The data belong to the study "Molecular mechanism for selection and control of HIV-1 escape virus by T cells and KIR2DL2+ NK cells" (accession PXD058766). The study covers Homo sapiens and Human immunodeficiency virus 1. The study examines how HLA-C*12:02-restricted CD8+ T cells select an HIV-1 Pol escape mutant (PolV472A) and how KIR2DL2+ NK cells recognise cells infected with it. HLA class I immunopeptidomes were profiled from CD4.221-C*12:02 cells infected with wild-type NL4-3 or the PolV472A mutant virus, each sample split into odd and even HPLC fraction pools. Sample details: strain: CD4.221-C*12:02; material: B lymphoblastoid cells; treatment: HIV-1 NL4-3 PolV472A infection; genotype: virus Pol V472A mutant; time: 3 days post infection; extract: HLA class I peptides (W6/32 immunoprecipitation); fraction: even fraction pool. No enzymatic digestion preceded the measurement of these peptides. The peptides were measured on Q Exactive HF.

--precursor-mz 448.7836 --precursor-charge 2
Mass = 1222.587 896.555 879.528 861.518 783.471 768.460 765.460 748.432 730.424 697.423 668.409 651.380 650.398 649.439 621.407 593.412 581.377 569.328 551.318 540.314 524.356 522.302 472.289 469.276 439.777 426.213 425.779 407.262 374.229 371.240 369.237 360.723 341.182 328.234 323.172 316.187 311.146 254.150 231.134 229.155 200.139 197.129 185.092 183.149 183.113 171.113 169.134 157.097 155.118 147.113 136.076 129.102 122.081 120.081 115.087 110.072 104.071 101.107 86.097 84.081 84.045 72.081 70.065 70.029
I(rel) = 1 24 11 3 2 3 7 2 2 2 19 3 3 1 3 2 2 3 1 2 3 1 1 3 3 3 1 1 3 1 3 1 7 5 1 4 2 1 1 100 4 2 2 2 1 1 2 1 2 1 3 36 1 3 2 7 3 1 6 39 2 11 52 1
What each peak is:
229.155 → y2
316.187 → y3
569.328 → y6
697.423 → y7
768.460 → y8
200.139 → b2
328.234 → b3
524.356 → b5
581.377 → b6
668.409 → b7
765.460 → b8
551.318 → y6-H2O
183.113 → b2-NH3
650.398 → b7-H2O
651.380 → b7-NH3
748.432 → b8-NH3
374.229 → b8-H2O 2+
101.107 → a1
439.777 → parent-H2O 2+
896.555 → parent
129.102 → VG-CO internal
157.097 → VG internal
169.134 → PV-CO internal
185.092 → SP internal
197.129 → PV internal
254.150 → PVG internal
341.182 → PVGS internal
70.065 → immonium P
72.081 → immonium V
84.081 → immonium K-NH3
86.097 → immonium L/I
Proposed sequence: KAKPVGSPL, 0.99
Mods: none
Molecular formula: C41H73N11O11
Calculated monoisotopic mass: 895.5491 Da
Explained intensity: 82%
Bond coverage: 7 of 8
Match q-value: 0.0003
Protein match: PHD finger protein 3 (PHF3, Q92576)
Location: 277-285
Measured neutral mass: 895.553 Da
Order not shown by the fragments: P4-V5